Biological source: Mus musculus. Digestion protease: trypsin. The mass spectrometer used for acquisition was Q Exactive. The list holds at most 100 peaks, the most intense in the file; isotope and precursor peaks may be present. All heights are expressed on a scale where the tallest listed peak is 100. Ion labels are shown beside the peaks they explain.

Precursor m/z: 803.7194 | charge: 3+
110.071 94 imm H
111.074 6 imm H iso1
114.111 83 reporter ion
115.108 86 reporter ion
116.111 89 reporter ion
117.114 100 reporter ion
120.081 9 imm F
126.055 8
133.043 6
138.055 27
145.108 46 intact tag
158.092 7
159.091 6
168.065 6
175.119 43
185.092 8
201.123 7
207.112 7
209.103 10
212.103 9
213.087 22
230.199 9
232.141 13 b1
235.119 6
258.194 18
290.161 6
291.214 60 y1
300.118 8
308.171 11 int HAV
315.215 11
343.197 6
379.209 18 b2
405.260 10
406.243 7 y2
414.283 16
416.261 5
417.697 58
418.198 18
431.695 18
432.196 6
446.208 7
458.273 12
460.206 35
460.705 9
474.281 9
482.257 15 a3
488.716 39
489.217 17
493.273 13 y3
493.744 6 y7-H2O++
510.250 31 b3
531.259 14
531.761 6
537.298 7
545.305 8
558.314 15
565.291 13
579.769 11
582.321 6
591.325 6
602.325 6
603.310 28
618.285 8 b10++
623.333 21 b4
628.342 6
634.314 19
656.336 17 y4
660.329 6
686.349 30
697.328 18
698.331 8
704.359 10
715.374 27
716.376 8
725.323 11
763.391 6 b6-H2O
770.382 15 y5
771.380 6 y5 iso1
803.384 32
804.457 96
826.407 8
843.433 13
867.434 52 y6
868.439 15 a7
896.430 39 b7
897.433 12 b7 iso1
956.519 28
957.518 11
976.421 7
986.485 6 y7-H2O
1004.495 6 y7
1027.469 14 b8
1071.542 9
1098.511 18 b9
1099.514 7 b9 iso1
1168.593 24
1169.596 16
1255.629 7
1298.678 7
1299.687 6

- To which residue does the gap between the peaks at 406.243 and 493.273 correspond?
  The two peaks differ by 87.030; this matches serine (S), residue mass 87.032.

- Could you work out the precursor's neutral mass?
  The m/z less the proton mass (1.00728), all multiplied by 3, is 2408.136 Da.

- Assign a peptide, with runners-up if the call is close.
  (itraq4)-SFMISADMAHAVHPNYSDK(itraq4) (prob. 99%)

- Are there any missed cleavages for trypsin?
  There are none.

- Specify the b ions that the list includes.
  b1, b2, b3, b4, b7, b8, b9 and b10.